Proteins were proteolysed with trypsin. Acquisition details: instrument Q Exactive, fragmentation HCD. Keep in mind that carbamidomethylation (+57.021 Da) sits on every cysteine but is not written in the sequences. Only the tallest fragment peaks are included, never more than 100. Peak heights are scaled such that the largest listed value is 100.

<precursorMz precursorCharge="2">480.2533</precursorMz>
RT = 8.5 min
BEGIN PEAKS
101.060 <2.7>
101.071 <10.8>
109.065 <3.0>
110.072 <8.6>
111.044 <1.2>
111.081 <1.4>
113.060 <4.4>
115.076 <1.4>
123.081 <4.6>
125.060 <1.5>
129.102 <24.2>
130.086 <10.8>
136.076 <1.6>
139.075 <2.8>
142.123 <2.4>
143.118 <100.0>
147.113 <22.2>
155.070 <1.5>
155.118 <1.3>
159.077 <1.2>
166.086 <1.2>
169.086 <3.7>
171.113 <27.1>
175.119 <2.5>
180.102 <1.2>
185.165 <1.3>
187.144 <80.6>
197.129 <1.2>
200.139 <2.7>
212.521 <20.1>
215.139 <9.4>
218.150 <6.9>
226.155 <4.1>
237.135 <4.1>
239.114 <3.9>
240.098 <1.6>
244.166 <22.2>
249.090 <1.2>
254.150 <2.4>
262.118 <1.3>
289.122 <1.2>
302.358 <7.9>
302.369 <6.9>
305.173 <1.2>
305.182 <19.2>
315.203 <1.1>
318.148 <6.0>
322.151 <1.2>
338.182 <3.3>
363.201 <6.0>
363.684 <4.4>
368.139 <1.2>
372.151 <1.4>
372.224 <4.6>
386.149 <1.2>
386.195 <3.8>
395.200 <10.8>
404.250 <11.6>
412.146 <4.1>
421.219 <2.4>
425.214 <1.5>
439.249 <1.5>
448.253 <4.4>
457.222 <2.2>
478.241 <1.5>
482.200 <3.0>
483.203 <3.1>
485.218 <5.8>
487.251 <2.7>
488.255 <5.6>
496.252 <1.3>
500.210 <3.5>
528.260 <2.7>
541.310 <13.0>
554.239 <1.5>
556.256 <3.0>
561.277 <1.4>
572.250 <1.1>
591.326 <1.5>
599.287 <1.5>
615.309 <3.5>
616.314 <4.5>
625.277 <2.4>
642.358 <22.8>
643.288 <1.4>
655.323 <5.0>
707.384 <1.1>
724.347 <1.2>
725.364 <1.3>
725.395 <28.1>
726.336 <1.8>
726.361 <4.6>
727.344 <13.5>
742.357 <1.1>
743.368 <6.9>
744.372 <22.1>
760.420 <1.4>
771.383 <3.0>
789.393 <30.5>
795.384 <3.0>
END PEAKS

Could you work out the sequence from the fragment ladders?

Precursor (2+) at m/z 480.2533: neutral mass 958.492 Da.

y series from the C-terminal end, starting value H2O + H+ (19.018):
y1 147.113: +128.095 = K
y2 218.150: +71.037 = A
y3 305.182: +87.032 = S
y4 404.250: +99.068 = V
y5 541.310: +137.060 = H
y6 642.358: +101.048 = T
y7 789.393: +147.035 = M(+15.99)
The gap from the last y ion to the whole peptide (MH+) is 170.11, which corresponds to maybe A + V, or G + L/I; order not shown

From the N-terminus, the b series, with one proton (1.007) as its origin:
b2 171.113: +170.106 = maybe A + V, or G + L/I; order not shown
b3 318.148: +147.035 = M(+15.99)
b5 556.256: +238.108 = maybe H + T; order not shown
b6 655.323: +99.067 = V
b7 742.357: +87.034 = S
Beyond the last b ion, up to the whole peptide (MH+, less water): 199.13 = maybe A + K; order not shown

From these steps alone: [170.106 Da]M(ox)THVSAK.

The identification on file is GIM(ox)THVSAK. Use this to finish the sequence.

GI accounts for the 170.106 gap (calc. 170.106).
Calculated mass 958.491 Da; observed 958.492 Da.

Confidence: very strong
Ions assigned: 147.113 y1 | 218.150 y2 | 305.182 y3 | 404.250 y4 | 541.310 y5 | 642.358 y6 | 789.393 y7 | 395.200 y7^2 | 171.113 b2 | 318.148 b3 | 556.256 b5 | 655.323 b6 | 742.357 b7 | 129.102 y1-18 | 130.086 y1-17 | 200.139 y2-18 | 725.395 y7-64 | 771.383 y7-18 | 363.201 y7-64^2 | 386.195 y7-18^2 | 254.150 b3-64 | 591.326 b6-64 | 724.347 b7-18 | 795.384 b8-18 | 143.118 a2 | 528.260 a5 | 448.253 precursor-64^2 | 159.077 int(SA) | 237.135 int(HV) | 239.114 int(TH) | 249.090 int(M(ox)T) | 338.182 int(THV) | 368.139 int(M(ox)TH-18) | 386.149 int(M(ox)TH) | 425.214 int(THVS) | 485.218 int(M(ox)THV) | 110.072 imm. H